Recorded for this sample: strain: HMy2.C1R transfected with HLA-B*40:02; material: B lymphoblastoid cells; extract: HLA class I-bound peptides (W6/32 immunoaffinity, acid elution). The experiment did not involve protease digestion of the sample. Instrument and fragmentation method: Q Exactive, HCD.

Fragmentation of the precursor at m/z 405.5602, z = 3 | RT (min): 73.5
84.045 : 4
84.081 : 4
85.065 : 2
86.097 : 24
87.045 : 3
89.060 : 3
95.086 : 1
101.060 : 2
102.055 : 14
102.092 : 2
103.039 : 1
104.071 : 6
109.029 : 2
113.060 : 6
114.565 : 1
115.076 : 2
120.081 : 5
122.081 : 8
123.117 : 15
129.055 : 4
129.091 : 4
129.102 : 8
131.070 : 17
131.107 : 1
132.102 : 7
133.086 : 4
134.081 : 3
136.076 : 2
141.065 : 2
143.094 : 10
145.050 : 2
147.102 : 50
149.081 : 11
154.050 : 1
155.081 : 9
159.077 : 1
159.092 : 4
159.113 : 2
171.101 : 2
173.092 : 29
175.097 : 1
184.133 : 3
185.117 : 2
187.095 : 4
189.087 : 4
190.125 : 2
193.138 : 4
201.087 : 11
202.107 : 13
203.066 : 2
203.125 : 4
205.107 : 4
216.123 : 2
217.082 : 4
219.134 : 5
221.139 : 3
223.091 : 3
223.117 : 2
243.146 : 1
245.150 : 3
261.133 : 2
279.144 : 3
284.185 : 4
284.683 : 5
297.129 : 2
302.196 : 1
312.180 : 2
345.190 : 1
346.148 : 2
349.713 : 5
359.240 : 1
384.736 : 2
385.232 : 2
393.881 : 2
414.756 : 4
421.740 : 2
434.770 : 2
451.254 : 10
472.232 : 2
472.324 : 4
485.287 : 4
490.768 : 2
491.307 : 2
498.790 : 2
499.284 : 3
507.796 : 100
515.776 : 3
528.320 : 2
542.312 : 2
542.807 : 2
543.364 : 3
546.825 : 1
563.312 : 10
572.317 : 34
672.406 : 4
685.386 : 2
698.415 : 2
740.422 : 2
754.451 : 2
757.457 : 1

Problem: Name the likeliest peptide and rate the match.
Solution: AEWREALRAL, very high, 99%

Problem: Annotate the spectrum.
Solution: 84.05 is imm E-H2O; 86.10 is imm L/I; 102.06 is imm E; 132.10 is y1; 159.09 is imm W; 173.09 is a2; 201.09 is b2; 359.24 is y3; 414.76 is y7++; 472.23 is int. EWR; 472.32 is y4; 498.79 is y8-H2O++; 499.28 is y8-NH3++; 507.80 is y8++; 543.36 is y5; 563.31 is y9-H2O++; 572.32 is y9++; 672.41 is y6

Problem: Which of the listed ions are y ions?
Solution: y1, y3, y4, y5, y6, y7, y8 and y9.